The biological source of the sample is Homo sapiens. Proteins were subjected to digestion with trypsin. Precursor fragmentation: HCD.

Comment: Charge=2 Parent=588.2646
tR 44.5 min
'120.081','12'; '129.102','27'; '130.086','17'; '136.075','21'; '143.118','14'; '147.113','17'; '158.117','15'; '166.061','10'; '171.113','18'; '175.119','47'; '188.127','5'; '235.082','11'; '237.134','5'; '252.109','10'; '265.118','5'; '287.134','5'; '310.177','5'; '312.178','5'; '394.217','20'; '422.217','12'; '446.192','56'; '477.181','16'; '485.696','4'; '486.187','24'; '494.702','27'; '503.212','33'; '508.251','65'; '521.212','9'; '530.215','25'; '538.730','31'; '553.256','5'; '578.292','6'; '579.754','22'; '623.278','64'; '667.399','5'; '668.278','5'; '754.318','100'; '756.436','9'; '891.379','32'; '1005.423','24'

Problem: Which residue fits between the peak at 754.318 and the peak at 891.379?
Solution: The separation is 137.061, consistent with histidine (H) at residue mass 137.059.

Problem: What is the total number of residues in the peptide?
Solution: It contains 10 residues.

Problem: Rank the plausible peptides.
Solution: VANHMDGFQ(+0.98)R
Certainty: 0.99

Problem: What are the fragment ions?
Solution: 175.119: y1; 508.251: y4; 623.278: y5; 754.318: y6; 891.379: y7; 446.192: y7^2+; 1005.423: y8; 503.212: y8^2+; 538.730: y9^2+; 171.113: b2; 422.217: b4; 553.256: b5; 668.278: b6; 287.134: y2-NH3; 494.702: y8-NH3^2+; 530.215: y9-NH3^2+; 143.118: a2; 394.217: a4; 579.754: prec-NH3^2+; 252.109: int NH; 120.081: Imm-F

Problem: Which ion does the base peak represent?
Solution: You are looking at y6 at m/z 754.318, which corresponds to the last 6 residues (MDGFQR), charge 1+.